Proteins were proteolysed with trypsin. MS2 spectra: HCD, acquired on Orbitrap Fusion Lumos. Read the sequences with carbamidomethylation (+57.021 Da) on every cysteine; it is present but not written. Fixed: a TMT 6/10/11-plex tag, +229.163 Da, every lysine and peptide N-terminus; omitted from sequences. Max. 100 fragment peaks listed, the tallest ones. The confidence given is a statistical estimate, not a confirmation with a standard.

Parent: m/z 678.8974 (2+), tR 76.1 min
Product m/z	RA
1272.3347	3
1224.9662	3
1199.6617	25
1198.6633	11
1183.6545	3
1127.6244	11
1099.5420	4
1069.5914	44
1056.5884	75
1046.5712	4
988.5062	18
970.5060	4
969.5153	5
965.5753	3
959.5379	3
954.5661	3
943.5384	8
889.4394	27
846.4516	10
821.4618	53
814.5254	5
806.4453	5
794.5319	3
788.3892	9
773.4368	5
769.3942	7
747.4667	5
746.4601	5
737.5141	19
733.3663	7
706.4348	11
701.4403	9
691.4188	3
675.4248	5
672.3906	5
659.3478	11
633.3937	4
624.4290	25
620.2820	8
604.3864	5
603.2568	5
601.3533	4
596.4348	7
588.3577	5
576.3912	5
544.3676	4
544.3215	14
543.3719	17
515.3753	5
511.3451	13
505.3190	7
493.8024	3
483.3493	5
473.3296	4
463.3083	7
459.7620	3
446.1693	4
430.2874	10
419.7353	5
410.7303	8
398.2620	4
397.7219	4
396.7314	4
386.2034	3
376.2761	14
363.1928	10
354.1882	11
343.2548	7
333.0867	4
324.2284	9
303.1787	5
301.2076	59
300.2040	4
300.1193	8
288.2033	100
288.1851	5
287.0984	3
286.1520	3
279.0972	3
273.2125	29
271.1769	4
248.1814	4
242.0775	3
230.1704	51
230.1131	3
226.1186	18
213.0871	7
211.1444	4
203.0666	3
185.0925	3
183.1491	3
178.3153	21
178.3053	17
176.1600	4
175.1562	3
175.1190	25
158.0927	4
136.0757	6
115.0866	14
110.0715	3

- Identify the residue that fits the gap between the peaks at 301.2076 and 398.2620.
  The two peaks differ by 97.0544; this matches proline (P), residue mass 97.0528.

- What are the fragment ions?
  175.1190 = y1 +R, 288.2033 = y2 +L, 620.2820 = y5 +GCD, 733.3663 = y6 +I, 846.4516 = y7 +L, 959.5379 = y8 +L, 1056.5884 = y9 +P, 301.2076 = b1 +A, 398.2620 = b2 +P, 511.3451 = b3 +L, 624.4290 = b4 +L, 737.5141 = b5 +I, 794.5319 = b6 +G, 954.5661 = b7 +C, 1069.5914 = b8 +D, 158.0927 = y1-NH3, 271.1769 = y2-NH3, 386.2034 = y3-NH3, 603.2568 = y5-NH3, 273.2125 = a1, 483.3493 = a3, 596.4348 = a4, 183.1491 = int(PL-CO), 211.1444 = int(PL), 324.2284 = int(PLL), 333.0867 = int(GCD), 446.1693 = int(IGCD), 230.1704 = intact tag

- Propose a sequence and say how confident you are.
    APLLIGCDLR | fairly confident
  APLLLGCDIR | doubtful
These differ only by I and L, which have the same mass.
Probable co-eluting peptide: LSIYDPQVTEDQIQR, 3+, precursor 678.70. Ions: 303.1787 = y2, 430.2874 = b2, 543.3719 = b3, 544.3215 = y4, 659.3478 = y5, 706.4348 = b4, 788.3892 = y6, 821.4618 = b5, 889.4394 = y7, 988.5062 = y8, 1046.5712 = b7